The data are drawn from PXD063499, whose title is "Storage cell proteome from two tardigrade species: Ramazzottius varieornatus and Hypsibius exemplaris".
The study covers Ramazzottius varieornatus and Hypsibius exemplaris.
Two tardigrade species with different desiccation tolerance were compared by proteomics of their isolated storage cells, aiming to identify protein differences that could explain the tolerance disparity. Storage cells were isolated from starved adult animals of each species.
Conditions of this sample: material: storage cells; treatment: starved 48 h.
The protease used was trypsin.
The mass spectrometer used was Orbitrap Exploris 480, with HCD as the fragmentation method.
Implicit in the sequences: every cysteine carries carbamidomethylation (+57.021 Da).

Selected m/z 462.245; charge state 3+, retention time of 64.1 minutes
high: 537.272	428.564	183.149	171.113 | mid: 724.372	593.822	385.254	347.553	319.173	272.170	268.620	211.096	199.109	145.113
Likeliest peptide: TPITTFSHDIPR
Confidence: 99%
Modifications: none | Chemical formula: C62H97N17O19 | Calculated mass: 1383.7147 Da | Share of listed intensity explained: 65% | Protein: Phosphoribosylformylglycinamidine synthase (BV898_13536, A0A1W0WAF6) | Measured neutral mass: 1383.713 Da | Residues whose order the peaks leave open: T4-F6, H8-D9, P11-R12
Ions assigned:
y2 272.170
y3 385.254
y5++ 319.173
y6 724.372
y9++ 537.272
y11+++ 428.564
b2 199.109
a2 171.113